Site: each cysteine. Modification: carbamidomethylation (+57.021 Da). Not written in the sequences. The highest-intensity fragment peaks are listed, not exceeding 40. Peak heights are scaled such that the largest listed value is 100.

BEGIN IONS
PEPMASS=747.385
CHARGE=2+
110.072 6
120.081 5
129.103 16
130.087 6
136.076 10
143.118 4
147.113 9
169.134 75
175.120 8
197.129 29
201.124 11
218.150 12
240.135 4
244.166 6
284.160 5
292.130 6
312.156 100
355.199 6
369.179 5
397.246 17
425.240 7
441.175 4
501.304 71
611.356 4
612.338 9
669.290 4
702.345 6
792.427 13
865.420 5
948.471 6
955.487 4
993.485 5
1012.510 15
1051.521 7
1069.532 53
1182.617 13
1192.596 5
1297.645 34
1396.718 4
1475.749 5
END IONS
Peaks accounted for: 147.113 [y1 +K]; 218.150 [y2 +A]; 501.304 [y5 +PSV]; 792.427 [y7 +YQ]; 955.487 [y8 +Y]; 1012.510 [y9 +G]; 1069.532 [y10 +G]; 1182.617 [y11 +I]; 1297.645 [y12 +D]; 1396.718 [y13 +V]; 197.129 [b2 +PV]; 312.156 [b3 +D]; 425.240 [b4 +I]; 702.345 [b7 +GGY]; 129.103 [y1-H2O]; 130.087 [y1-NH3]; 201.124 [y2-NH3]; 611.356 [y6-H2O]; 612.338 [y6-NH3]; 1051.521 [y10-H2O]; 169.134 [a2]; 284.160 [a3]; 397.246 [a4]; 292.130 [internal YQ]; 355.199 [internal PSVA]; 441.175 [internal GGYY]; 136.076 [imm. Y]
Suggested sequence: PVDIGGYYQPSVAK (99%)
Formula: C69H104N16O21; Monoisotopic mass: 1492.7562 Da; Share of listed intensity explained: 89%; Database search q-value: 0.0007; Source protein: Isocitrate dehydrogenase [NADP] (icd2, A0ABY3ZAJ5); Position in protein: 707-720; Protein's organism: Streptomyces rimosus

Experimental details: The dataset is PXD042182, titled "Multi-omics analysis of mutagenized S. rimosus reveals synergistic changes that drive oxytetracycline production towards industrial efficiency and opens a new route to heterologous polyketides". Source organism: Streptomyces rimosus subsp. rimosus. Conditions of this sample: material: cells. The digesting enzyme was trypsin. The peptides were measured on Q Exactive HF. The peak lists were processed by MaxQuant, which moves fragments of known charge to their 1+ m/z.